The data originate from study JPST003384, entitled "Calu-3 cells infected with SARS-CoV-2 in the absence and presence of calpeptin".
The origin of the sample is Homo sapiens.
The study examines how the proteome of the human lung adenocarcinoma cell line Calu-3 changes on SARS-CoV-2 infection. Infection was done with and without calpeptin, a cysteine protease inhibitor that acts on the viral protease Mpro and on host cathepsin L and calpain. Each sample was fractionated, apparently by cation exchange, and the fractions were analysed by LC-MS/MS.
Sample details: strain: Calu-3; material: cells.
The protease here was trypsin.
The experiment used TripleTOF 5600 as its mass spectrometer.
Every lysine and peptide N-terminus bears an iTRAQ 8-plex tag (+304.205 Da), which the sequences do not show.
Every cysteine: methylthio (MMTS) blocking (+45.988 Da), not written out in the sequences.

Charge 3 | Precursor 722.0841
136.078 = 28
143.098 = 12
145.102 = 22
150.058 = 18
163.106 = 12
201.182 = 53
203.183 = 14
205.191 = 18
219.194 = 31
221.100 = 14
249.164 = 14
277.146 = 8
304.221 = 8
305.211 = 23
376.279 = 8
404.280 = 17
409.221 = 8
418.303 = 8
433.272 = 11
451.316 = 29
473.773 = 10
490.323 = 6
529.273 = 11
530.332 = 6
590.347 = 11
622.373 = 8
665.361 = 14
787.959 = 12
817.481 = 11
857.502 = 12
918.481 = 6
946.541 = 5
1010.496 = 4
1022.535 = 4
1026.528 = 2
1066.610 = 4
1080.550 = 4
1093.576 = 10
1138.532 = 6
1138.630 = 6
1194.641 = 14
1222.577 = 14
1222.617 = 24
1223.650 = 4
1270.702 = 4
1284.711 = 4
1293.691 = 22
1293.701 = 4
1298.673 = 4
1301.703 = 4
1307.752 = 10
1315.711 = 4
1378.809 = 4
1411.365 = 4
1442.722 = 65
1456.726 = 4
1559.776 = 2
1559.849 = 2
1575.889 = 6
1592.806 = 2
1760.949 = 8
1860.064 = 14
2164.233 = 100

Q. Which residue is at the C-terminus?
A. It is lysine (K).

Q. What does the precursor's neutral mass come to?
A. 2163.230 Da, where the mass equals 3 times (m/z − 1.00728).

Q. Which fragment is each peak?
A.
m/z 451.316: y1
m/z 1194.641: y7
m/z 1307.752: y8
m/z 1378.809: y9
m/z 787.959: y11^2
m/z 1760.949: y13
m/z 404.280: b1
m/z 590.347: b3
m/z 857.502: b6
m/z 1315.711: b10
m/z 376.279: a1
m/z 2164.233: precursor
m/z 305.211: cleaved tag

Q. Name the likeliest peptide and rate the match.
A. VGEPVALSEEERLK (99%)

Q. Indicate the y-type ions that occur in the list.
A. y1, y7, y8, y9, y11 and y13.

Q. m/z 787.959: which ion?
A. The m/z 787.959 peak is y11^2, meaning the last 11 residues (PVALSEEERLK), charge 2+.

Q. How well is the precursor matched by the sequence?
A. The expected m/z is 722.0860, making the error -2.6 ppm.

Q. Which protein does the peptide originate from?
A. Splicing factor 3B subunit 2 (SF3B2, Q13435), residues 135 to 148.